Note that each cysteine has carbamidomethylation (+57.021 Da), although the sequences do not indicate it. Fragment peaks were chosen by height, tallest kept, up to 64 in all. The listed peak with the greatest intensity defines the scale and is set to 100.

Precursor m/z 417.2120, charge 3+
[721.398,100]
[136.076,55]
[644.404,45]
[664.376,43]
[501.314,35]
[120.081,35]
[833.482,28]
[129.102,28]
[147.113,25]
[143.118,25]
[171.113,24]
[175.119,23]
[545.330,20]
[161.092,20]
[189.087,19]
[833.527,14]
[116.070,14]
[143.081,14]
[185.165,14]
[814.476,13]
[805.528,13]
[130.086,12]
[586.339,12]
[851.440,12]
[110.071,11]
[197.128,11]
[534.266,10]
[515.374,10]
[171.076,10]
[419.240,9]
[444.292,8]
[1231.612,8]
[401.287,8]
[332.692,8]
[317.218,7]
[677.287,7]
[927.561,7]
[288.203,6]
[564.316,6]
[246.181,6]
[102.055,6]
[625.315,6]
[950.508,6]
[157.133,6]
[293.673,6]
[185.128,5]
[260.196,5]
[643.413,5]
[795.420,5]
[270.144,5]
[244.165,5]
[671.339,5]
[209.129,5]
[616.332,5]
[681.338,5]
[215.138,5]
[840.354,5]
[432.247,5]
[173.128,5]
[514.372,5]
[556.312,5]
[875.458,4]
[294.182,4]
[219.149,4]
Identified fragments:
* 147.11 = y1
* 246.18 = y2
* 197.13 = y3++
* 556.31 = y4
* 671.34 = y5
* 129.10 = y1-H2O
* 130.09 = y1-NH3
* 270.14 = y4-NH3++
* 677.29 = b6-NH3
* 840.35 = b7-NH3
* 625.32 = p++
* 102.06 = E immonium
* 110.07 = H immonium
* 120.08 = F immonium
* 136.08 = Y immonium
Leading candidate: QAEHIDYFVK
Reliability: high
Other candidates: none found
Formula: C58H84N14O17
Monoisotopic mass: 1248.6139 Da
Mass error: +0.2 ppm
Bonds covered: 5 of 9
Observed mass: 1248.614 Da

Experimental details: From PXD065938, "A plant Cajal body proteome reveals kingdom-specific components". Taxon: Nicotiana benthamiana. The sample: material: leaf nuclear fractions and isolated Cajal bodies; extract: fluorescence-activated sorted nuclei and particles, crosslink reversed; method: label-free, Orbitrap Exploris 480, top20 HCD; pooled peak list. Proteolytic enzyme: trypsin. Charge deconvolution was applied to those fragments whose charge was readable.